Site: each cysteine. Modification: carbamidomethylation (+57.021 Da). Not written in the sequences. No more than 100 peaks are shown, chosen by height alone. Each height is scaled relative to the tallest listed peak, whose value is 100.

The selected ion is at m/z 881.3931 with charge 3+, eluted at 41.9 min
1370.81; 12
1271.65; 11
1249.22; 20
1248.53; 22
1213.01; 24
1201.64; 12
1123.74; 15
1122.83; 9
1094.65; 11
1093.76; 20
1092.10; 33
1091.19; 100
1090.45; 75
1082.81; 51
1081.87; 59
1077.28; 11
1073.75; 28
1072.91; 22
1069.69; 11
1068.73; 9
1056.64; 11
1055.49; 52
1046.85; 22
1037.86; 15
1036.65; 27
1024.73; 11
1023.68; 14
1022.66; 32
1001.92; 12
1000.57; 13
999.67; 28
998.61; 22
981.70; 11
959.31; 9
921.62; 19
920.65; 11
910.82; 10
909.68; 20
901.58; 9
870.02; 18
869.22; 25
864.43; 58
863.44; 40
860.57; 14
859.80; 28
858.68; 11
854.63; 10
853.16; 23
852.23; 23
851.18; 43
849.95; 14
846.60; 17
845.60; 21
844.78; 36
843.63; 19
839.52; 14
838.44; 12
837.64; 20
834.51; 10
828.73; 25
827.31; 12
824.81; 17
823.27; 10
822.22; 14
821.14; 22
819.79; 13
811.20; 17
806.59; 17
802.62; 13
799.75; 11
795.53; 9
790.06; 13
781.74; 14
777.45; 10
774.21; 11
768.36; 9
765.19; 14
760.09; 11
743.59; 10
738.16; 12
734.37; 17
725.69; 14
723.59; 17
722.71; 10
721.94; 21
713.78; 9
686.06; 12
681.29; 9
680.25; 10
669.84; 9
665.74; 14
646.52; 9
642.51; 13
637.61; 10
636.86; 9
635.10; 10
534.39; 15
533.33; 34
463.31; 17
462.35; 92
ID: YDAANHDVISN(+0.98)ASCTTN(+0.98)CLAPFAK
Estimated confidence: 0.55
Not ruled out: YDAAN(+0.98)HDVISNASCTTN(+0.98)CLAPFAK 0.35
These differ only in where the modification sits.
Precursor neutral mass: 2641.157 Da
Fragment assignments, taking the likeliest candidate: y4 (462.35); y4 isotope (463.31); y5 (533.33); y5 isotope (534.39); b12++ (636.86); y6 (646.52); y12++ (686.06); y7 (806.59); b15++ (811.20); y8 (921.62); y9 (1022.66); y9 isotope (1023.68); b19++ (1055.49); b20++ (1091.19); y10 (1123.74); b11 (1201.64); b22++ (1213.01); b23++ (1248.53); y12 (1370.81)

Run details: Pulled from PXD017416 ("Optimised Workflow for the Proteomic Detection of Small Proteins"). The sample was prepared from Bacillus subtilis subsp. subtilis str. 168. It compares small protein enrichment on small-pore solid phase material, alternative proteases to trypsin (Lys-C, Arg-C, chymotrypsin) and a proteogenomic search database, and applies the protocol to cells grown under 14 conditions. Sample details: strain: 168 trp+; material: cells (intracellular proteins); extract: Lys-C digest; method: LTQ Orbitrap Elite, CID. Protease: trypsin. For these spectra the fragmentation method was CID. The fragment scans are low resolution (about ±0.5 m/z).